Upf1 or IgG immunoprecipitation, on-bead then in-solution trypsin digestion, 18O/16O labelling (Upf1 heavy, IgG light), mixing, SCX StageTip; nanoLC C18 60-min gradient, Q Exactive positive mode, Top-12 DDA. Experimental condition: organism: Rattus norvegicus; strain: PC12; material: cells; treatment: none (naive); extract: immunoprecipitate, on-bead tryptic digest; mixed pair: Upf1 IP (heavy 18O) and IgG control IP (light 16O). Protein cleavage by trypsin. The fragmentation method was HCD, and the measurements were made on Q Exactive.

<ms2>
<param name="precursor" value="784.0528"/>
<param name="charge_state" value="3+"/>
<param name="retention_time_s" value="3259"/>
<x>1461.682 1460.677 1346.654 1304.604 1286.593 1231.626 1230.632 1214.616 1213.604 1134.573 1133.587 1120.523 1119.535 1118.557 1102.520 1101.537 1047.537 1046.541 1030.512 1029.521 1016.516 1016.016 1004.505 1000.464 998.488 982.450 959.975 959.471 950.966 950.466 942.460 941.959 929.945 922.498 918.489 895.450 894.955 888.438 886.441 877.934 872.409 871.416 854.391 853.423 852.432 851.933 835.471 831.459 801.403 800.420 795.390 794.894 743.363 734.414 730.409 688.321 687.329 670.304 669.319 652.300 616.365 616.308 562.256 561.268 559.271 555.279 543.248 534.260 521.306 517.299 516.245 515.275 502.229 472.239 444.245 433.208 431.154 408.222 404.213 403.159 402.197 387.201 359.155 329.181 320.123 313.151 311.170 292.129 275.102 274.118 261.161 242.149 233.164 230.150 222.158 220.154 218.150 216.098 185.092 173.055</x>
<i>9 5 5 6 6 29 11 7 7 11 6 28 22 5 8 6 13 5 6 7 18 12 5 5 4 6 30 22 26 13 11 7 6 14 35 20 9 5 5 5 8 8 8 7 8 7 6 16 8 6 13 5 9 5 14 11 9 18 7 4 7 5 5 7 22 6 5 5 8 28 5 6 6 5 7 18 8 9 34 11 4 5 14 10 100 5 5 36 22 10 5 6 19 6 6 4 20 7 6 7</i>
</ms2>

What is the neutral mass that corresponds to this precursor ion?
The value is 2349.137 Da, the product of (m/z − 1.00728) and 3.

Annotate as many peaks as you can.
218.150 is y2 +AK, 404.213 is y4 +GE, 517.299 is y5 +L, 616.365 is y6 +V, 730.409 is y7 +N, 831.459 is y8 +T, 918.489 is y9 +S, 1047.537 is y10 +Q[Deamidated], 1134.573 is y11 +S, 1231.626 is y12 +P, 616.308 is y12^2+, 1346.654 is y13 +D, 1461.682 is y14 +D, 795.390 is y15^2+ +K, 851.933 is y16^2+ +L, 895.450 is y17^2+ +S, 959.471 is y18^2+ +Q, 1016.016 is y19^2+ +I, 173.055 is b2 +N[Deamidated]G, 320.123 is b3 +F, 433.208 is b4 +I, 561.268 is b5 +Q, 1004.505 is b9, 1119.535 is b10 +D, 652.300 is b12^2+ +PS, 1102.520 is b21^2+, 329.181 is y3-H2O, 1029.521 is y10-H2O, 1030.512 is y10-NH3, 559.271 is y11-NH3^2+, 1213.604 is y12-H2O, 886.441 is y17-H2O^2+, 950.466 is y18-H2O^2+, 950.966 is y18-NH3^2+, 543.248 is b5-H2O, 743.363 is b7-H2O, 1101.537 is b10-H2O, 1286.593 is b12-NH3, 292.129 is a3, 185.092 is internal PS, 216.098 is internal QS, 233.164 is internal FI-CO, 242.149 is internal IQ, 261.161 is internal FI, 359.155 is internal KDD, 402.197 is internal STNV, 444.245 is internal SLKD, 472.239 is internal LKDD, 852.432 is y16^2+ iso1, 959.975 is y18^2+ iso1, 1016.516 is y19^2+ iso1, 1214.616 is y12-H2O iso1

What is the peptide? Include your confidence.
N[Deamidated]GFIQSLKDDPSQ[Deamidated]STNVLGEAK
Estimated confidence: strong, 95%
Close rivals: n/a

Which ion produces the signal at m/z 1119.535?
The peak at m/z 1119.535 is assigned to b10, which represents the first 10 residues (NGFIQSLKDD), charge 1+.

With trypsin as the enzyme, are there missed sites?
Missed cleavage count: 1; located after K8.

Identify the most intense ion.
It is b3 at m/z 320.123: the first 3 residues (NGF), charge 1+.